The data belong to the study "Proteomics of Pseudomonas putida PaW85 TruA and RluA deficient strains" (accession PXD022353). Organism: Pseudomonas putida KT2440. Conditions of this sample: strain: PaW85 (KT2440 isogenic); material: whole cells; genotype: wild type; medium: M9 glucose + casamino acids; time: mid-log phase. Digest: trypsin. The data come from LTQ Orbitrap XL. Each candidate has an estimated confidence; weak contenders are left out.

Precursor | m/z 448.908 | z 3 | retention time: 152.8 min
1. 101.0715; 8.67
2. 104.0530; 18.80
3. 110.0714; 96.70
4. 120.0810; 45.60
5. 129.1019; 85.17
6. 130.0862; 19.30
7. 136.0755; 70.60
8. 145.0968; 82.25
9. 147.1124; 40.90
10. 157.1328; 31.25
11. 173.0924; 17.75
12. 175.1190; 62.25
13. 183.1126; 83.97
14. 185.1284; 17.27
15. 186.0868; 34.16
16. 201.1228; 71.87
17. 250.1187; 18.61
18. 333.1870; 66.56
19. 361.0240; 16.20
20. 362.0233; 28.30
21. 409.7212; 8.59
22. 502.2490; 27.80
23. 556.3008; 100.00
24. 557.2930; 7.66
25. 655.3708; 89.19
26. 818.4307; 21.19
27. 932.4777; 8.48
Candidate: EVIANYVMHLR (99%)
Chemical formula: C60H97N17O16S | Backbone bonds with an ion: 5 of 10 | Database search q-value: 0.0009 | Protein match: diguanylate cyclase (PP_0369, Q88QW5) | Protein's organism: Pseudomonas putida | Observed mass: 1343.702 Da | Stretches of unproven order: E1-A4, M8-L10
Annotation:
- imm(M), 104.0530
- imm(H), 110.0714
- imm(Y), 136.0755
- internal-IA-CO, 157.1328
- y1, 175.1190
- internal-IA, 185.1284
- internal-AN, 186.0868
- a2, 201.1228
- y6 2+, 409.7212
- y4, 556.3008
- y5, 655.3708
- y6, 818.4307
- y7, 932.4777